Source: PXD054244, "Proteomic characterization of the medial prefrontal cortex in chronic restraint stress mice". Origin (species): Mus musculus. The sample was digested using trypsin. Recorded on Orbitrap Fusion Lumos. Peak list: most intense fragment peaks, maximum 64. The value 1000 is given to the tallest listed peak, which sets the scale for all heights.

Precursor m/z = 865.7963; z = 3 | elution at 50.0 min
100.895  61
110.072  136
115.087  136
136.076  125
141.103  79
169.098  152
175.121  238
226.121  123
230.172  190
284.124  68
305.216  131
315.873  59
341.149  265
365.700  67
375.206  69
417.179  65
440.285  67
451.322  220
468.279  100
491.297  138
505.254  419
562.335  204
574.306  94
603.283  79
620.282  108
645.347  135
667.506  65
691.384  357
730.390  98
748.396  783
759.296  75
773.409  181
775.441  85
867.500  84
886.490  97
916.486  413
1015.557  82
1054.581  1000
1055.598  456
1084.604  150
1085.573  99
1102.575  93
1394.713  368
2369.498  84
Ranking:
- (tmtpro)-WAEGPAVSVPQDPALQAGGWVR - firm, 99%
Formula: C112[13C]7H180N30[15N]2O33
Monoisotopic mass: 2594.3566 Da
Precursor mass error: +4.0 ppm
Matched intensity: 63%
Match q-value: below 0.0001
Species: Mus musculus
Measured neutral mass: 2594.367 Da
Assignments: int. PA-CO at 141.10, int. PA at 169.10, y1 at 175.12, int. PQ at 226.12, int. EGP at 284.12, intact tag at 305.22, int. PQD at 341.15, b1 at 491.30, b2 at 562.34, y5 at 574.31, y6 at 645.35, b3 at 691.38, b4-H2O at 730.39, b4 at 748.40, y7 at 773.41, y8 at 886.49, b6 at 916.49, b7 at 1015.56, y10 at 1054.58, b8 at 1102.58, y13 at 1394.71